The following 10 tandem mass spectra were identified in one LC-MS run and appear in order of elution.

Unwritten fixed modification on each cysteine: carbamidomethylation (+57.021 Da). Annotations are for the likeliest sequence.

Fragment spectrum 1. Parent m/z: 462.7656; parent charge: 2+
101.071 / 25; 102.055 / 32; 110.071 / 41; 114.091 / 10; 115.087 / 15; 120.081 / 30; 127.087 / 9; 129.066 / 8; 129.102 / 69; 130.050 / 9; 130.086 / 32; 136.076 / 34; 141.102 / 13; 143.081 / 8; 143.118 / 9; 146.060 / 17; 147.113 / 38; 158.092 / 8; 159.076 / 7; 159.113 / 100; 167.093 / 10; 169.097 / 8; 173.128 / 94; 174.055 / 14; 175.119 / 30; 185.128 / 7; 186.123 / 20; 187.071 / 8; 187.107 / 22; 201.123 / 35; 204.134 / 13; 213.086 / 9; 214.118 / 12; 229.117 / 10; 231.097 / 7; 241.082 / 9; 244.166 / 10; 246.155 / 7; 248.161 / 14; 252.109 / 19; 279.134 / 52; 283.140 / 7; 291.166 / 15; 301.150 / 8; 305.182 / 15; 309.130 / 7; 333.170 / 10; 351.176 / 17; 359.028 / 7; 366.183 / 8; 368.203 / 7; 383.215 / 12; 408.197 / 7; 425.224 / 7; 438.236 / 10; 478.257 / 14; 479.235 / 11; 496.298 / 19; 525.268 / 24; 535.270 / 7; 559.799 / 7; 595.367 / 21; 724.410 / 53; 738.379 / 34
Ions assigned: 175.119 y_1; 246.155 y_2; 383.215 y_3; 496.298 y_4; 595.367 y_5; 724.410 y_6; 201.123 b_2; 158.092 y_1-NH3; 173.128 a_2; 102.055 E immonium; 110.071 H immonium
Candidate: TVEVIHAR
Confidence in the match: 99%
Formula: C40H69N13O12; Explained intensity: 28%; Cleavages seen: 6 of 7; Protein match: Chlorophyll a-b binding protein, chloroplastic (D9Q98_003898, A0A9D4YXW0); Protein positions: 86-93; Order not shown by the fragments: T1-V2

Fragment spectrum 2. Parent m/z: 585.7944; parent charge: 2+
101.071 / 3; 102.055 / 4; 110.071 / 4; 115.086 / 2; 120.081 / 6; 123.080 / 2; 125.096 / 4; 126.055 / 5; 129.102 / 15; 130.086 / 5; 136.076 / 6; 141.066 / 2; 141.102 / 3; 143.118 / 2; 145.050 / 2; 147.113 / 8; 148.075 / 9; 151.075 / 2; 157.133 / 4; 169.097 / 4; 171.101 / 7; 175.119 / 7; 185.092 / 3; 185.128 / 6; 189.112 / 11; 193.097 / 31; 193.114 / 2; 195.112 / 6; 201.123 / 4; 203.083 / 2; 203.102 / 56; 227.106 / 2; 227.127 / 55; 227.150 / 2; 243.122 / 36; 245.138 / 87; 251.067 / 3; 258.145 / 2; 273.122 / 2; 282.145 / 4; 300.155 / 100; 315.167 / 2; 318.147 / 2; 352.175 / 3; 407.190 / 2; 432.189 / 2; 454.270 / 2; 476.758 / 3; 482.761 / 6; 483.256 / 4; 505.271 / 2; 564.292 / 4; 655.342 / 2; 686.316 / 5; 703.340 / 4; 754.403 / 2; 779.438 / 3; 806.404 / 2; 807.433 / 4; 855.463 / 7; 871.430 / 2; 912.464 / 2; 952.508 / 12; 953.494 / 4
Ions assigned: 203.102 y_2; 300.155 y_3; 185.128 b_2; 703.340 b_7; 871.430 b_9; 185.092 y_2-H2O; 282.145 y_3-H2O; 686.316 b_7-NH3; 807.433 b_9-CH4SO; 157.133 a_2; 315.167 internal-SNL; 318.147 internal-LGM[+15.9949]; 432.189 internal-NLGM[+15.9949]
Candidate: LASNLGM[+15.9949]PAPPS
Confidence in the match: 90%
Formula: C50H83N13O17S; Explained intensity: 32%; Cleavages seen: 4 of 11; Protein match: Nucleoid-associated chloroplastic (D9Q98_005079, A0A9D4YXB6); Protein positions: 146-157; Order not shown by the fragments: L1-A2, S3-M7, P8-A9, P11-S12

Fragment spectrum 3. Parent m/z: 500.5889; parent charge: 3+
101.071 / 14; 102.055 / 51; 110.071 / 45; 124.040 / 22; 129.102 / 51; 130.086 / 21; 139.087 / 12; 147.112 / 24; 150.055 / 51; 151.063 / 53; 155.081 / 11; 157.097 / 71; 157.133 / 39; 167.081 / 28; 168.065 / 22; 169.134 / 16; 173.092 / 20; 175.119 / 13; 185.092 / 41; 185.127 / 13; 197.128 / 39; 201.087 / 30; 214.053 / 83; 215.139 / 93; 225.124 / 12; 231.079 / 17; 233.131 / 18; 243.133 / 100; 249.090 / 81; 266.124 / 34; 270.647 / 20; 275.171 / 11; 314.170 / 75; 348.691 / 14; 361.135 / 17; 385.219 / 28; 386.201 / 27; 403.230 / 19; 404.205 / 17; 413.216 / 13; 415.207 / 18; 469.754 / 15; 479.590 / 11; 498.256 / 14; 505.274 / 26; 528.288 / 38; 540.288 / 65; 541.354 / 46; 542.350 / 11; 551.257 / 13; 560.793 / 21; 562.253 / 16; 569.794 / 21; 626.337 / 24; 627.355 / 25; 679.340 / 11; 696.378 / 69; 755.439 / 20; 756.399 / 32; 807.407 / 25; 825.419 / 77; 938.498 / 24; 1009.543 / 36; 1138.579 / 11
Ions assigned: 147.112 y_1; 275.171 y_2; 403.230 y_3; 540.288 y_4; 270.647 y_4++; 696.378 y_6; 348.691 y_6++; 825.419 y_7; 413.216 y_7++; 938.498 y_8; 469.754 y_8++; 1009.543 y_9; 505.274 y_9++; 1138.579 y_10; 569.794 y_10++; 626.337 y_11++; 249.090 b_2; 562.253 b_5; 129.102 y_1-H2O; 130.086 y_1-NH3; 385.219 y_3-H2O; 386.201 y_3-NH3; 807.407 y_7-H2O; 404.205 y_7-H2O++; 560.793 y_10-H2O++; 185.092 b_2-CH4SO; 231.079 b_2-H2O; 498.256 b_5-CH4SO; 314.170 internal-LEA; 101.071 Q immonium; 102.055 E immonium; 110.071 H immonium
Candidate: TM[+15.9949]LEAIEGVHQQK
Confidence in the match: 99%
Formula: C63H106N18O22S; Explained intensity: 50%; Cleavages seen: 10 of 12; Protein match: Uncharacterized protein (D9Q98_003956, A0A9D4YXY1); Protein positions: 109-121; Order not shown by the fragments: T1-M2, G8-V9

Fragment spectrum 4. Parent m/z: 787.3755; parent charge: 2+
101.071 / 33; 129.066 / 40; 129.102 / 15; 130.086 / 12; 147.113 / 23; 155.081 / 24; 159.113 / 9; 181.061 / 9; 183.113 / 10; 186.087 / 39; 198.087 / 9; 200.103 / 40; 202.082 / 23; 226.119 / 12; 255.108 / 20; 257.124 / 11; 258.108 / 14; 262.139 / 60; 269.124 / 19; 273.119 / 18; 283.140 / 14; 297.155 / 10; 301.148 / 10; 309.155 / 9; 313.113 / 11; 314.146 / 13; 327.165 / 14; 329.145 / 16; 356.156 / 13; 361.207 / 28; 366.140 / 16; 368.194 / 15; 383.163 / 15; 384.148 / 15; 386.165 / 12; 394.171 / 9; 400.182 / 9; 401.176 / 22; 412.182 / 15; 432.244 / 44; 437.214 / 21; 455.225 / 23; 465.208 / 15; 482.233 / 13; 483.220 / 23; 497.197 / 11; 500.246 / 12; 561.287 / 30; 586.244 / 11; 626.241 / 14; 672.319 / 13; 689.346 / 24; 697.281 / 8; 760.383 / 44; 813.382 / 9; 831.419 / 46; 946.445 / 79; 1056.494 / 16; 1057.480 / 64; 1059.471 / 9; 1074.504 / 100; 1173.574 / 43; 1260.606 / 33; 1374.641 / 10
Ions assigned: 147.113 y_1; 262.139 y_2; 361.207 y_3; 432.244 y_4; 561.287 y_5; 689.346 y_6; 760.383 y_7; 831.419 y_8; 946.445 y_9; 1074.504 y_10; 1173.574 y_11; 1260.606 y_12; 1374.641 y_13; 129.066 b_2; 200.103 b_3; 314.146 b_4; 401.176 b_5; 500.246 b_6; 129.102 y_1-H2O; 130.086 y_1-NH3; 672.319 y_6-NH3; 465.208 y_9-NH3++; 1056.494 y_10-H2O; 1057.480 y_10-NH3; 383.163 b_5-H2O; 384.148 b_5-NH3; 482.233 b_6-H2O; 483.220 b_6-NH3; 101.071 a_2; 186.087 internal-AN; 202.082 internal-NS; 255.108 internal-ANS-H2O; 257.124 internal-AAN; 258.108 internal-QE; 273.119 internal-ANS; 283.140 internal-NSV-H2O; 301.148 internal-NSV; 329.145 internal-AQE; 386.165 internal-QDAA; 400.182 internal-AAQE
Candidate: GAANSVQDAAQEAVDK
Confidence in the match: 99%
Formula: C63H104N20O27; Explained intensity: 78%; Cleavages seen: 14 of 15; Protein match: Antifreeze protein (D9Q98_007843, A0A9D4THP8); Protein positions: 418-433; Order not shown by the fragments: G1-A2

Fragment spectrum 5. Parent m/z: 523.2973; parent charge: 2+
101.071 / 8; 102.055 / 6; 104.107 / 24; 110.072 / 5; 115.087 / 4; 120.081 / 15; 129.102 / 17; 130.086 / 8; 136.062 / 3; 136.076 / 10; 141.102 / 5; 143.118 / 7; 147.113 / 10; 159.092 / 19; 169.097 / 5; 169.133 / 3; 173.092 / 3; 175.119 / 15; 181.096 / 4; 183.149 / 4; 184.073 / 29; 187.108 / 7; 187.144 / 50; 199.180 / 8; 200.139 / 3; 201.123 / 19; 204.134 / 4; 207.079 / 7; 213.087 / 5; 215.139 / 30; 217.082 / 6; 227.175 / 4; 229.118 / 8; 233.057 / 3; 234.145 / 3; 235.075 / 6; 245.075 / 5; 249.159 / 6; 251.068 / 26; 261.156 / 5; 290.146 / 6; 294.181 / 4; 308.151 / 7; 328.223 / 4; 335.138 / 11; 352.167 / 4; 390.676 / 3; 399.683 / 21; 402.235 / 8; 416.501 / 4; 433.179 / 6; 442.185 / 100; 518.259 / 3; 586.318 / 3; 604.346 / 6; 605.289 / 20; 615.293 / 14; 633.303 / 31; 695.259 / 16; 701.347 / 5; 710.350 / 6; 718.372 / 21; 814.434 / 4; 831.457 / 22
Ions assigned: 175.119 y_1; 290.146 y_2; 518.259 y_4; 605.289 y_5; 718.372 y_6; 831.457 y_7; 215.139 b_2; 328.223 b_3; 701.347 y_6-NH3; 814.434 y_7-NH3; 187.144 a_2; 102.055 E immonium
Candidate: TLLLSVEDR
Confidence in the match: 99%
Formula: C45H80N12O16; Explained intensity: 25%; Cleavages seen: 6 of 8; Protein match: FAD-binding FR-type domain-containing protein (D9Q98_001120, A0A9D4Z2A8); Protein positions: 75-83; Order not shown by the fragments: T1-L2, V6-E7

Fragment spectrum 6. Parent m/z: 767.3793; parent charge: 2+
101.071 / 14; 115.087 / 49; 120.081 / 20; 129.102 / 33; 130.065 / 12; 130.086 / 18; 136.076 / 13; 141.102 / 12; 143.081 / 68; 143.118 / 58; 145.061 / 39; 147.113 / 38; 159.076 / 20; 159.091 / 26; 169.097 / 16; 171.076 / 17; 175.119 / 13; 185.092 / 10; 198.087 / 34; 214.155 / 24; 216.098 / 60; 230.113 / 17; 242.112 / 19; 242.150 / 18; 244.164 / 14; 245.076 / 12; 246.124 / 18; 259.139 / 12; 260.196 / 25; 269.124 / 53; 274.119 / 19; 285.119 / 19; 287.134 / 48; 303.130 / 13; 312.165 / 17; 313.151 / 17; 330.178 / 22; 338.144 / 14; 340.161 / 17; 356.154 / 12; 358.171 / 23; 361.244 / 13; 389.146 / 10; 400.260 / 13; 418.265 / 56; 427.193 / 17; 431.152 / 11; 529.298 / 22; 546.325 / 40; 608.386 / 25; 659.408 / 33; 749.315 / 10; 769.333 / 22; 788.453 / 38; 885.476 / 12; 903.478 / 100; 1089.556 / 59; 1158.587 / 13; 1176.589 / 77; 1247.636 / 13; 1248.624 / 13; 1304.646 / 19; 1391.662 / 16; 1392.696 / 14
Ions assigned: 147.113 y_1; 260.196 y_2; 361.244 y_3; 418.265 y_4; 546.325 y_5; 659.408 y_6; 788.453 y_7; 903.478 y_8; 1089.556 y_9; 1176.589 y_10; 1247.636 y_11; 1304.646 y_12; 143.081 b_2; 230.113 b_3; 287.134 b_4; 358.171 b_5; 129.102 y_1-H2O; 130.086 y_1-NH3; 400.260 y_4-H2O; 529.298 y_5-NH3; 1158.587 y_10-H2O; 269.124 b_4-H2O; 340.161 b_5-H2O; 427.193 b_6-H2O; 115.087 a_2; 259.139 a_4; 330.178 a_5; 145.061 internal-SG; 159.076 internal-AS; 198.087 internal-ASG-H2O; 214.155 internal-LQ-CO; 216.098 internal-ASG; 242.150 internal-LQ; 245.076 internal-DE; 246.124 internal-SW-CO; 274.119 internal-SW; 303.130 internal-SGAS; 389.146 internal-SWD; 431.152 internal-WDE; 101.071 Q immonium; 159.091 W immonium
Candidate: AASGASWDELQGTLK
Confidence in the match: 99%
Formula: C66H104N18O24; Explained intensity: 76%; Cleavages seen: 13 of 14; Protein match: Plant Late Embryo Abundant (LEA) related (D9Q98_008219, A0A9D4TGC3); Protein positions: 513-527; Order not shown by the fragments: none

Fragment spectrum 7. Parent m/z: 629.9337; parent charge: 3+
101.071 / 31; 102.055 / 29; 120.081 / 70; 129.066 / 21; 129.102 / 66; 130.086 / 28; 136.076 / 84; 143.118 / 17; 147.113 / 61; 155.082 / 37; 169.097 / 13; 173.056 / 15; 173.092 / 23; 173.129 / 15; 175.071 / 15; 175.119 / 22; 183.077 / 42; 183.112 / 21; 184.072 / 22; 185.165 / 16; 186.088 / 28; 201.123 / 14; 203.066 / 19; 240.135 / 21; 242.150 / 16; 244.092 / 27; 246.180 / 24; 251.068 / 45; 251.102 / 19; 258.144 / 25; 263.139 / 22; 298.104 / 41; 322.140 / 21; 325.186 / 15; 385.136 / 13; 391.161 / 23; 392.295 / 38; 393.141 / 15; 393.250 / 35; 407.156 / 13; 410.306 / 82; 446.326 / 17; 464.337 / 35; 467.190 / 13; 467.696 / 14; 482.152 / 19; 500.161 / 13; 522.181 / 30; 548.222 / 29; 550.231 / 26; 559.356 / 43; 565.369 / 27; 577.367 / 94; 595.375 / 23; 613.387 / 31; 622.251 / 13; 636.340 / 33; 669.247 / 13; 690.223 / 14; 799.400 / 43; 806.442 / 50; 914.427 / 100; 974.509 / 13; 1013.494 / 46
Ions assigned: 147.113 y_1; 246.180 y_2; 393.250 y_3; 636.340 y_5; 799.400 y_6; 914.427 y_7; 1013.494 y_8; 690.223 b_7; 129.102 y_1-H2O; 130.086 y_1-NH3; 183.077 b_2-H2O; 298.104 b_3-H2O; 385.136 b_4-H2O; 500.161 b_5-H2O; 102.055 a_1; 173.092 a_2; 391.161 internal-NEF; 393.141 internal-DYN; 407.156 internal-YNE; 522.181 internal-DYNE; 101.071 Q immonium; 120.081 F immonium; 136.076 Y immonium
Candidate: EADSDGDGQVDYNEFVK
Confidence in the match: 99%
Formula: C79H114N20O34; Explained intensity: 45%; Cleavages seen: 8 of 16; Protein match: Calmodulin (D9Q98_005101, A0A9D4TNT3); Protein positions: 92-108; Order not shown by the fragments: E1-D7, G8-Q9, N13-E14

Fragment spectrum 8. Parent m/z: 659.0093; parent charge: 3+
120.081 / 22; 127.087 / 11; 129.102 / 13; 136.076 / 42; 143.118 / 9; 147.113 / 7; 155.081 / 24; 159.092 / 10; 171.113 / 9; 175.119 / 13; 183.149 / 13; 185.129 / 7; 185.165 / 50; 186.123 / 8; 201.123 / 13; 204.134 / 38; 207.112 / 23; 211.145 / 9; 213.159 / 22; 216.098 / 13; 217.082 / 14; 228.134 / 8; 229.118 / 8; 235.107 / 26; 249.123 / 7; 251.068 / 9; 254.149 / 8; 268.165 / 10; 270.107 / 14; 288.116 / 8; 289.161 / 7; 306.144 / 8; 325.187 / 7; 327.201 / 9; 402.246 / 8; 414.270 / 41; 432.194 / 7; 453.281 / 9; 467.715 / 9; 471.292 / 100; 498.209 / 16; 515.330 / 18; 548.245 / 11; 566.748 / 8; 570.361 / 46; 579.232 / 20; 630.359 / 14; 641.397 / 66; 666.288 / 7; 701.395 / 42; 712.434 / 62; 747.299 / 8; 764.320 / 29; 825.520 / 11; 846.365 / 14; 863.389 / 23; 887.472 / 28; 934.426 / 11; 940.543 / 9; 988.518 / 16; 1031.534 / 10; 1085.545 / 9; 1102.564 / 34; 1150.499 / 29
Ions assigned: 147.113 y_1; 204.134 y_2; 414.270 y_4; 471.292 y_5; 570.361 y_6; 641.397 y_7; 712.434 y_8; 825.520 y_9; 940.543 y_10; 235.107 b_2; 306.144 b_3; 548.245 b_5; 764.320 b_7; 863.389 b_8; 934.426 b_9; 1150.499 b_11; 129.102 y_1-H2O; 186.123 y_2-H2O; 747.299 b_7-NH3; 846.365 b_8-NH3; 207.112 a_2; 127.087 internal-GP-CO; 143.118 internal-VA-CO; 155.081 internal-GP; 171.113 internal-VA; 183.149 internal-PL-CO; 185.129 internal-LA; 201.123 internal-DL-CO; 211.145 internal-PL; 217.082 internal-TD; 228.134 internal-AVG; 229.118 internal-DL; 254.149 internal-VGP; 268.165 internal-GPL; 325.187 internal-AVGP; 136.076 Y immonium
Candidate: YAANQTDVATDLAAVGPLGK
Confidence in the match: 99%
Formula: C86H139N23O30; Explained intensity: 64%; Cleavages seen: 15 of 19; Protein match: Ysc84 actin-binding domain-containing protein (D9Q98_010140, A0A9D4TN41); Protein positions: 106-125; Order not shown by the fragments: Y1-A2, N4-Q5, T6-D7, P17-L18
Probably mixed in: VINTWADIINR [z=2] - 175.119 y_1; 213.159 b_2; 289.161 y_2; 327.201 b_3; 402.246 y_3; 515.330 y_4; 630.359 y_5; 701.395 y_6; 887.472 y_7; 988.518 y_8; 1102.564 y_9

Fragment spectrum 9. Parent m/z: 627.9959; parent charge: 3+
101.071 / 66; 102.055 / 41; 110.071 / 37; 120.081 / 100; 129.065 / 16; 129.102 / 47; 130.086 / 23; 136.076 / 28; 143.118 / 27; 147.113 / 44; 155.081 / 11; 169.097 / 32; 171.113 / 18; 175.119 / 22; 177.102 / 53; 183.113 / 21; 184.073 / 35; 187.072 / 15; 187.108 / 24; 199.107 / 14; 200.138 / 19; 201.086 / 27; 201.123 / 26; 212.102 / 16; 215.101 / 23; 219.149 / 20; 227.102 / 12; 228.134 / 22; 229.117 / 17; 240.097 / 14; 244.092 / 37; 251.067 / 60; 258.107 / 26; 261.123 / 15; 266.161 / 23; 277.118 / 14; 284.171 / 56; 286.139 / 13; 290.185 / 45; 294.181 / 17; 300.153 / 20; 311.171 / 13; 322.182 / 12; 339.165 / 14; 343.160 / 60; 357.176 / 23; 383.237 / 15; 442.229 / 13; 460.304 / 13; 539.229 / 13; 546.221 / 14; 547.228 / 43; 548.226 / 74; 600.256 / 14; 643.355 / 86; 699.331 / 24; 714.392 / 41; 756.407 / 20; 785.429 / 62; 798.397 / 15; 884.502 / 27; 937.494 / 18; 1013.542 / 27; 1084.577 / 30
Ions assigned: 147.113 y_1; 284.171 y_2; 383.237 y_3; 643.355 y_5; 322.182 y_5++; 714.392 y_6; 785.429 y_7; 884.502 y_8; 1013.542 y_9; 1084.577 y_10; 215.101 b_2; 343.160 b_3; 442.229 b_4; 699.331 b_7; 798.397 b_8; 129.102 y_1-H2O; 130.086 y_1-NH3; 266.161 y_2-H2O; 187.108 a_2; 228.134 internal-GAV; 240.097 internal-EGA-H2O; 258.107 internal-EGA; 286.139 internal-VEG; 300.153 internal-VAE; 339.165 internal-QVE-H2O; 357.176 internal-QVE; 101.071 Q immonium; 102.055 E immonium; 110.071 H immonium; 136.076 Y immonium
Candidate: VDQVEGAVAEVAAPYVHK
Confidence in the match: 99%
Formula: C84H132N22O27; Explained intensity: 51%; Cleavages seen: 13 of 17; Protein match: Uncharacterized protein (D9Q98_001600, A0A9D4TUM8); Protein positions: 45-62; Order not shown by the fragments: V1-D2, E5-A7, P14-Y15

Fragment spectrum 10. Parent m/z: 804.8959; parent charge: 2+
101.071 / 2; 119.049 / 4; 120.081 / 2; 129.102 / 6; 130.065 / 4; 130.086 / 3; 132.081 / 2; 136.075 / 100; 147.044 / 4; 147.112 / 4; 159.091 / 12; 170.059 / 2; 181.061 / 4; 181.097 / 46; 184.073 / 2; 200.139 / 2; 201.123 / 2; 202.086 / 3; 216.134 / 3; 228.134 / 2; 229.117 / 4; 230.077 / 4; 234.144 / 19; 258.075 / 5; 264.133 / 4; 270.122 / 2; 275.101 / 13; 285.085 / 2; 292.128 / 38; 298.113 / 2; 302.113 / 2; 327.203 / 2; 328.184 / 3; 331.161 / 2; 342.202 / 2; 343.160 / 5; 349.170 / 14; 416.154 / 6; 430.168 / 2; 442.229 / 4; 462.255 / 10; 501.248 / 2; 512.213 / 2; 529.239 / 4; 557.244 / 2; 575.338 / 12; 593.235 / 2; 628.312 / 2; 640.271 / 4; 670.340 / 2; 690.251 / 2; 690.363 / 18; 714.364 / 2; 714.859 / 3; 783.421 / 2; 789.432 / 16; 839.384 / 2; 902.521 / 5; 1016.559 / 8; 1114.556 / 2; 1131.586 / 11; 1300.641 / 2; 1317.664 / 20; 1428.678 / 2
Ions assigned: 147.112 y_1; 234.144 y_2; 349.170 y_3; 462.255 y_4; 575.338 y_5; 690.363 y_6; 789.432 y_7; 902.521 y_8; 1016.559 y_9; 1131.586 y_10; 1317.664 y_11; 292.128 b_2; 593.235 b_4; 129.102 y_1-H2O; 130.086 y_1-NH3; 216.134 y_2-H2O; 331.161 y_3-H2O; 1114.556 y_10-NH3; 1300.641 y_11-NH3; 714.364 y_12-H2O++; 275.101 b_2-NH3; 690.251 b_5-NH3; 264.133 a_2; 200.139 internal-NL-CO; 201.123 internal-DL-CO; 228.134 internal-NL; 229.117 internal-DL; 230.077 internal-DN; 302.113 internal-WD; 327.203 internal-NLV; 328.184 internal-LVD; 342.202 internal-DLL; 343.160 internal-DNL; 416.154 internal-WDN; 430.168 internal-QWD; 442.229 internal-DNLV; 529.239 internal-WDNL; 101.071 Q immonium; 136.075 Y immonium; 159.091 W immonium; 714.859 y_12-H2O++ M+1
Candidate: YQWDNLVDLLDSK
Confidence in the match: 99%
Formula: C73H109N17O24; Explained intensity: 79%; Cleavages seen: 11 of 12; Protein match: FAS1 domain-containing protein (D9Q98_008150, A0A9D4YST7); Protein positions: 29-41; Order not shown by the fragments: Y1-Q2

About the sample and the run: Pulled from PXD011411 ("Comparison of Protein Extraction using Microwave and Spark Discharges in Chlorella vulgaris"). In terms of species, the sample is from Chlorella vulgaris. The sample: material: whole cells; treatment: spark discharge; extract: pellet; time: directly processed. Digest: trypsin. Fragmentation was carried out by HCD, with Q Exactive as the instrument.